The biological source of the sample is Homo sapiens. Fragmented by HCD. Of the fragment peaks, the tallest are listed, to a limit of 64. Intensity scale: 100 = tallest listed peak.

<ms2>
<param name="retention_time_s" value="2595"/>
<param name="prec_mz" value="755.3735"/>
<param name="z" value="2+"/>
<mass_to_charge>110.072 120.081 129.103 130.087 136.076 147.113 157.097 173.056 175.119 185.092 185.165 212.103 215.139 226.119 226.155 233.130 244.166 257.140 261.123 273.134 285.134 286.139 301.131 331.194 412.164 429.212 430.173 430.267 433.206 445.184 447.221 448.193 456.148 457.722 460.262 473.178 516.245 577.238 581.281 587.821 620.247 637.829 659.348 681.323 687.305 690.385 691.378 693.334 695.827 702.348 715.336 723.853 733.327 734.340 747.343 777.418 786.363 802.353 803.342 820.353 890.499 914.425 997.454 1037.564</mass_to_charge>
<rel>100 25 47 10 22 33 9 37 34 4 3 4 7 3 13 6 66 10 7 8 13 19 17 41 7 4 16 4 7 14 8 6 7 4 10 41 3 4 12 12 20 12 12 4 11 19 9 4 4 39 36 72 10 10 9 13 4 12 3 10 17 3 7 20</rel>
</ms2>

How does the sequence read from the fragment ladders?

The neutral mass calculated from the precursor m/z 755.3735 and charge 2+ is 1508.732 Da.

Stepping through the y ions from the C-terminus, beginning from water plus a proton (19.018):
y1 147.113: +128.095 = K
y2 244.166: +97.053 = P
y3 331.194: +87.028 = S
y4 430.267: +99.073 = V
y6 690.385: +260.118 = a gap that could be L/I + M(+15.99), or P + Y
y7 777.418: +87.033 = S
y8 890.499: +113.081 = L/I
y9 1037.564: +147.065 = F
Intact peptide (MH+) less the final y ion: 472.18 = a stretch of undetermined residues

Start at 1.007 (a proton) and follow the b series from the N-terminus:
b? 173.056: +172.049 = a gap that could be D + G
b? 473.178: +300.122 = a gap that could be H + Y, or N + W
b? 620.247: +147.069 = F
b? 733.327: +113.080 = L/I
b? 820.353: +87.026 = S

Sequence with mass gaps: <gap 172.049><gap 300.122>FLS<gap 260.118>VSPK. I and L are not distinguished.

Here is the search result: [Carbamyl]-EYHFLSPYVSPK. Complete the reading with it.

[Carbamyl]-E weighs 172.048, for the gap of 172.049.
YH weighs 300.122, for the gap of 300.122.
PY weighs 260.116, for the gap of 260.118.
Its calculated mass is 1508.730 Da, and the precursor gives 1508.732.

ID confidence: 99%
Labelled peaks: 110.072 = imm H, 120.081 = imm F, 129.103 = y1-H2O, 130.087 = y1-NH3, 136.076 = imm Y, 147.113 = y1, 157.097 = int SP-CO, 173.056 = b1, 185.092 = int SP, 226.155 = y2-H2O, 233.130 = int PY-CO, 244.166 = y2, 257.140 = int HF-CO, 261.123 = int PY, 273.134 = int YH-CO, 285.134 = int HF, 301.131 = int YH, 331.194 = y3, 430.267 = y4, 445.184 = a3, 447.221 = int SPYV, 473.178 = b3, 587.821 = y10(2+), 620.247 = b4, 690.385 = y6, 733.327 = b5, 777.418 = y7, 802.353 = b6-H2O, 820.353 = b6, 890.499 = y8, 1037.564 = y9